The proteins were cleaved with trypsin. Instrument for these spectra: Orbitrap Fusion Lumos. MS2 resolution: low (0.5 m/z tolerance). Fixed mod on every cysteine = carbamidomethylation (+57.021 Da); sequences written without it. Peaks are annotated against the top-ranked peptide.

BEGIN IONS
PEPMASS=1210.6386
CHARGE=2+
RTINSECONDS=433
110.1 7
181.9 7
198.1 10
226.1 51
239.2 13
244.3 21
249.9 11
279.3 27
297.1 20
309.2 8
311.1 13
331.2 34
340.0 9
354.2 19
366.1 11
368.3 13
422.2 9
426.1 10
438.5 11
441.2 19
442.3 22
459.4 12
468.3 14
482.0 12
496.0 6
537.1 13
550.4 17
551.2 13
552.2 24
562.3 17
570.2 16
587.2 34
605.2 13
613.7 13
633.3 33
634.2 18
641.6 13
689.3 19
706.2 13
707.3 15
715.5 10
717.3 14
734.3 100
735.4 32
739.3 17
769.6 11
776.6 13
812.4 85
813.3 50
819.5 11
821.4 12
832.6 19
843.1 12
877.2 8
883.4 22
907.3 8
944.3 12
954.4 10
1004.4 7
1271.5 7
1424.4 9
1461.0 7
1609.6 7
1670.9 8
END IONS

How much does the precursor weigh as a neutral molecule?
The neutral mass is 2419.263 Da, from (m/z − 1.00728) × 2.

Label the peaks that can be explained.
244.3,y2 +PK
331.2,y3 +S
459.4,y4 +Q
587.2,y5 +Q
715.5,y6 +Q
812.4,y7 +P
883.4,y8 +A
297.1,b3 +APQ
368.3,b4 +A
633.3,b7 +GAH
734.3,b8 +T
944.3,b10 +PL
769.6,b16++
226.1,y2-H2O
441.2,y4-H2O
570.2,y5-NH3
717.3,b8-NH3
468.3,a6
605.2,a7
110.1,Imm-H
634.2,b7 13C
735.4,b8 13C
813.3,y7 13C

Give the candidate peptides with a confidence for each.
APQAGAHTPLTPQPGLAPQQQSPK
Posterior probability: 99%

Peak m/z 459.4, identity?
The peak at m/z 459.4 is assigned to y4, which represents the last 4 residues (QSPK), charge 1+.

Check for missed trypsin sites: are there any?
Count: 0.

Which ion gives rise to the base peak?
m/z 734.3 is due to b8, that is, the first 8 residues (APQAGAHT), charge 1+.

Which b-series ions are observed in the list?
b3, b4, b7, b8, b10 and b16.